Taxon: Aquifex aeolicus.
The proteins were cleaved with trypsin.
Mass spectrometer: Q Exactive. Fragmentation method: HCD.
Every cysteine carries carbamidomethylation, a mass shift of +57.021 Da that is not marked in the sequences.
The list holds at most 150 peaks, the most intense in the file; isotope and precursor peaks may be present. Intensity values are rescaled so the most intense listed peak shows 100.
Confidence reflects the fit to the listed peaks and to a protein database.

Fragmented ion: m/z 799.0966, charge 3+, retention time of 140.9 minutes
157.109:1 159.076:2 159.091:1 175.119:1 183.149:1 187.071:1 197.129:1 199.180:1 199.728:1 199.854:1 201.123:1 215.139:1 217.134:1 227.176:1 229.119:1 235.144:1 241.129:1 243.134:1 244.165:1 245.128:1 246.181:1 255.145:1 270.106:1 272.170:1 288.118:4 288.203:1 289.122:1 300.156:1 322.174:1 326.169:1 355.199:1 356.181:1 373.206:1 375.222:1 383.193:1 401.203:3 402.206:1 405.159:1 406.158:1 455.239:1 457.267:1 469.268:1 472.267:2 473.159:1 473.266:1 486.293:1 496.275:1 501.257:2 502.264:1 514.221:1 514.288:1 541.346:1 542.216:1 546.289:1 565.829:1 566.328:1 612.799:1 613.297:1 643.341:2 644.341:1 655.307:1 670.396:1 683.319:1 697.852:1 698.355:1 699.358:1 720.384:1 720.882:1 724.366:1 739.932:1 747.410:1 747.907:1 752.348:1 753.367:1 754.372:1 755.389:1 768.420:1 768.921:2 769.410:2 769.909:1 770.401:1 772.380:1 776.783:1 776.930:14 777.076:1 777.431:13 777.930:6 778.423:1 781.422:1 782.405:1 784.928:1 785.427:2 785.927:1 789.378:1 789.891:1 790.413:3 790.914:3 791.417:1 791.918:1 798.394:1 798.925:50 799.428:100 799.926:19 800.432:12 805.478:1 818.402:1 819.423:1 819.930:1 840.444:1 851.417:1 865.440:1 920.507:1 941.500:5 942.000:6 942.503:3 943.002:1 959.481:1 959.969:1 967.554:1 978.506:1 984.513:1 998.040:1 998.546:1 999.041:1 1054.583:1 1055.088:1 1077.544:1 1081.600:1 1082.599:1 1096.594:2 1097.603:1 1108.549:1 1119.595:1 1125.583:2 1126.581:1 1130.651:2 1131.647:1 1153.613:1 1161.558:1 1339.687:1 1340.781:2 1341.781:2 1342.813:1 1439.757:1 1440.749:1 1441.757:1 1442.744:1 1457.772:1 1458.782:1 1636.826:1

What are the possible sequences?
TGELLPFCHPIPLDFVALEVK
ID confidence: firm, 99%
Close rivals: n/a

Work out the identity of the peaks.
b2 (159.076); y2 (246.181); b3-H2O (270.106); b3 (288.118); b3 M+1 (289.122); internal GEL (300.156); internal PLD (326.169); a4 (373.206); y3 (375.222); b4-H2O (383.193); b4 (401.203); b4 M+1 (402.206); internal PFC (405.159); a5 (486.293); b5-H2O (496.275); b5 (514.288); internal PFCH (542.216); y10++ (565.829); y10++ M+1 (566.328); internal PLDFVA (643.341); internal PLDFVA M+1 (644.341); y7 (805.478); y8 (920.507); y16++ (941.500); y16++ M+1 (942.000); y16++ M+2 (942.503); y16++ M+3 (943.002); y17++ (998.040); y17++ M+1 (998.546); y17++ M+2 (999.041); y18++ (1054.583); y18++ M+1 (1055.088); y10 (1130.651); y10 M+1 (1131.647); y12 (1340.781); y12 M+1 (1341.781); b13-H2O (1457.772); b13-H2O M+1 (1458.782)